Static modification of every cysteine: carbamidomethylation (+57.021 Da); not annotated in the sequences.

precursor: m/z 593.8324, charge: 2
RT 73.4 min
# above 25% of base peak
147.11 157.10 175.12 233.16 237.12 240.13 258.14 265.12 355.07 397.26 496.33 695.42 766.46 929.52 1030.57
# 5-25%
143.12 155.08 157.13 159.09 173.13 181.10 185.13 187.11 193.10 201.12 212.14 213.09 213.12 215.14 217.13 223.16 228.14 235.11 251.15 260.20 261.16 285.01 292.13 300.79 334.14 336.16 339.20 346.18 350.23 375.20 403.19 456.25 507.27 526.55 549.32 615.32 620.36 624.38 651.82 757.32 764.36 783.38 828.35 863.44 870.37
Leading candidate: GVTYAAQVHLK
Assignment confidence: 99%
Modified residues: none
Bond coverage: 9 of 10
Species: Rattus norvegicus
Neutral mass: 1185.650 Da
Stretches of unproven order: G1-V2
Fragment matches:
- y1, 147.11
- b2, 157.10
- internal-VT-CO, 173.13
- internal-VT, 201.12
- internal-HL-CO, 223.16
- internal-QV, 228.14
- internal-YA, 235.11
- internal-TY-CO, 237.12
- b3-H2O, 240.13
- internal-HL, 251.15
- b3, 258.14
- y2, 260.20
- internal-TY, 265.12
- internal-TYA, 336.16
- y3, 397.26
- y4, 496.33
- y5, 624.38
- y6, 695.42
- y7, 766.46
- y8, 929.52
- y9, 1030.57

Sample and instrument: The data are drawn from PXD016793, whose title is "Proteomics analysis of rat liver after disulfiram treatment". This one is from Rattus norvegicus. The study asks how long-term dietary disulfiram changes the liver proteome in relation to its anti-obesity effects. Male Sprague-Dawley rats were fed standard diet alone or supplemented with a low or high dose of disulfiram for 12 weeks (8 per group). Livers were analysed by label-free proteomics. Recorded for this sample: strain: Sprague-Dawley; material: liver; treatment: disulfiram; dose: 100 mg/kg body weight; medium: standard diet; time: 12 weeks. Digestion of the proteins employed trypsin. MS instrument: Q Exactive | fragmentation: HCD.